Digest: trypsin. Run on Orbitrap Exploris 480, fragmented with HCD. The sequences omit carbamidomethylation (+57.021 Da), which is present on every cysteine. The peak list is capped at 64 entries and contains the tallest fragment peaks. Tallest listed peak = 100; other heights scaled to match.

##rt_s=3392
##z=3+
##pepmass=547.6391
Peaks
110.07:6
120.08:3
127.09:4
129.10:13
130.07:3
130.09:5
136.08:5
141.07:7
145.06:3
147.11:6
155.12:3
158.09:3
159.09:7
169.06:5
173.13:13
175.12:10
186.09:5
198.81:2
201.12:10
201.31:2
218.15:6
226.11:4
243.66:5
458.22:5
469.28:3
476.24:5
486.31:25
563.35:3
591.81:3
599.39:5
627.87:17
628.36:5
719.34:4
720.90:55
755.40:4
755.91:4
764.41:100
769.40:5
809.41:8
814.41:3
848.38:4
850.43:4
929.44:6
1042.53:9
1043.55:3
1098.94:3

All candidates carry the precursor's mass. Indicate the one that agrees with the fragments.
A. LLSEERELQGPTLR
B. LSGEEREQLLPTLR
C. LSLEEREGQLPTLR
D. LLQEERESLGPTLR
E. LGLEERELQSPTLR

B, sequence LSGEEREQLLPTLR. Matched ions (b and y): 4 for A, 11 for B, 8 for C, 4 for D and 4 for E.

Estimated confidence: confident, 99%
Assignments: 145.06 [internal SG], 158.09 [y1-17], 173.13 [a2], 175.12 [y1], 201.12 [b2], 243.66 [y4(2+)], 469.28 [y4-17], 486.31 [y4], 563.35 [y9(2+)], 599.39 [y5], 627.87 [y10(2+)], 720.90 [y12(2+)], 755.40 [y13-18(2+)], 764.41 [y13(2+)], 929.44 [b8], 1042.53 [b9]